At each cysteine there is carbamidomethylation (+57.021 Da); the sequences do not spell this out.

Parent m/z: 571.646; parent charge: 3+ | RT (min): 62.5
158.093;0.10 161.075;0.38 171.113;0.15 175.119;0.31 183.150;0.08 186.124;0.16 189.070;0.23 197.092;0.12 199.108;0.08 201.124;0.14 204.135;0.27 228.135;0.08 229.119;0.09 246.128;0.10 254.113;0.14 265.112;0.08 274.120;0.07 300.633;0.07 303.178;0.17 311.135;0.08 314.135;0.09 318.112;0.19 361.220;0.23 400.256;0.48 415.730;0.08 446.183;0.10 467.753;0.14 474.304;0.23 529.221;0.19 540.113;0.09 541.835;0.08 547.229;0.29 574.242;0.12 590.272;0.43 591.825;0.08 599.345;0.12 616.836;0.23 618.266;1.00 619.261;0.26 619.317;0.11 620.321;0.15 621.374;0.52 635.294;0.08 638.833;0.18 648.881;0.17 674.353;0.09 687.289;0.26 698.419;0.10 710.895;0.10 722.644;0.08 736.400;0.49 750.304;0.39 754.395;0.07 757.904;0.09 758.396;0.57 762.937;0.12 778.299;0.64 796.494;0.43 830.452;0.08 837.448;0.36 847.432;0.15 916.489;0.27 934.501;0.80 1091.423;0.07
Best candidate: GMEVVDTGKPLSVPVGK
Probability: 99%
Calculated monoisotopic mass: 1711.9179 Da | Intensity explained: 20% | Bonds covered: 8 of 16 | Precursor neutral mass: 1711.916 Da | Residues the ladder does not order: G1-M2, T7-K9, P10-V13, P14-V15, G16-K17
Interpreted peaks:
| m/z | ion |
|---|---|
| 204.135 | y2 +GK |
| 400.256 | y4 +PV |
| 796.494 | y8 |
| 541.835 | y11^2 +TGK |
| 599.345 | y12^2 +D |
| 648.881 | y13^2 +V |
| 698.419 | y14^2 +V |
| 762.937 | y15^2 +E |
| 189.070 | b2 +GM |
| 318.112 | b3 +E |
| 186.124 | y2-H2O |
| 161.075 | a2 |
Probably co-isolated: RCETACPTDFLSVR (3+), giving y1 175.119, y3 361.220, b3 446.183, y4 474.304, b4 547.229, b5 618.266, y5 621.374, y6 736.400, b6 778.299, y7 837.448, y8 934.501, b9 1091.423

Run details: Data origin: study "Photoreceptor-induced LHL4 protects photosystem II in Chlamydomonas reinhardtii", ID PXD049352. Taxonomy: Chlamydomonas reinhardtii. Digestion enzyme: trypsin. Run on Orbitrap Exploris 480.